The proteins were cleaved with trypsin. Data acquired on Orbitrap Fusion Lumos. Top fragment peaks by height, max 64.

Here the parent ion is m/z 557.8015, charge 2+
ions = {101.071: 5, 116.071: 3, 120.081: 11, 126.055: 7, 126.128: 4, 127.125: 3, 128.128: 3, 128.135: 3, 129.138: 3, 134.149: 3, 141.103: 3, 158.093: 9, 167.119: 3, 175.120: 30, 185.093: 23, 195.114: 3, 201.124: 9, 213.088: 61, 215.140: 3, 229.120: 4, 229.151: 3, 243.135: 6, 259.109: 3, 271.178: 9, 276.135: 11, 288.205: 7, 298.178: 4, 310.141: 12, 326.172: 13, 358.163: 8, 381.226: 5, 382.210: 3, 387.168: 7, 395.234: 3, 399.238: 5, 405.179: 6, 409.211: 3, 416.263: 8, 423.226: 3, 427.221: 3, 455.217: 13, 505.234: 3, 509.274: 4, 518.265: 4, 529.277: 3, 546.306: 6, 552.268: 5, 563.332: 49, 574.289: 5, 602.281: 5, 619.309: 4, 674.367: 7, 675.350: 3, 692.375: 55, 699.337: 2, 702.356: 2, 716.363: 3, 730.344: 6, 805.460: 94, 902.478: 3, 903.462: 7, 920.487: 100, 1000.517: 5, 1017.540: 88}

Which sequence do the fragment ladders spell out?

For precursor m/z 557.8015 and charge 2+: neutral mass 1113.588 Da.

From a start of water plus a proton (19.018), the y ions read from the C-terminal end:
y1 175.120: +156.102 = R
y2 288.205: +113.085 = L/I
y3 416.263: +128.058 = Q
y4 563.332: +147.069 = F
y5 692.375: +129.043 = E
y6 805.460: +113.085 = L/I
y7 920.487: +115.027 = D
y8 1017.540: +97.053 = P
From the end of the y ladder to the whole peptide (MH+): 97.06 = P

b series read N-terminus first; origin at a proton (1.007):
b2 195.114: +194.107 = possibly P + P
b3 310.141: +115.027 = D
b4 423.226: +113.085 = L/I
b5 552.268: +129.042 = E
b6 699.337: +147.069 = F
Last b ion to whole peptide (MH+, less water): 397.25 = residues not identified by this step

The peptide matched here is PPDIEFQIR; its mass is calculated as 1113.582 Da. The steps do not tell L from I, so the letters chosen there are not shown by the ladders.

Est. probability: 99%
Ion assignments:
mz,ion
101.071,immonium Q
120.081,immonium F
158.093,y1-NH3
167.119,a2
175.120,y1
185.093,internal PD-CO
195.114,b2
201.124,internal DI-CO
213.088,internal PD
215.140,internal IE-CO
229.120,internal DI
243.135,internal IE
271.178,y2-NH3
276.135,internal FQ
288.205,y2
310.141,b3
326.172,internal PDI
358.163,internal DIE
387.168,internal EFQ-H2O
395.234,a4
399.238,y3-NH3
405.179,internal EFQ
416.263,y3
423.226,b4
455.217,internal PDIE
505.234,internal DIEF
509.274,y8^2
518.265,internal IEFQ
546.306,y4-NH3
552.268,b5
563.332,y4
602.281,internal PDIEF
674.367,y5-H2O
675.350,y5-NH3
692.375,y5
699.337,b6
730.344,internal PDIEFQ
805.460,y6
902.478,y7-H2O
903.462,y7-NH3
920.487,y7
1000.517,y8-NH3
1017.540,y8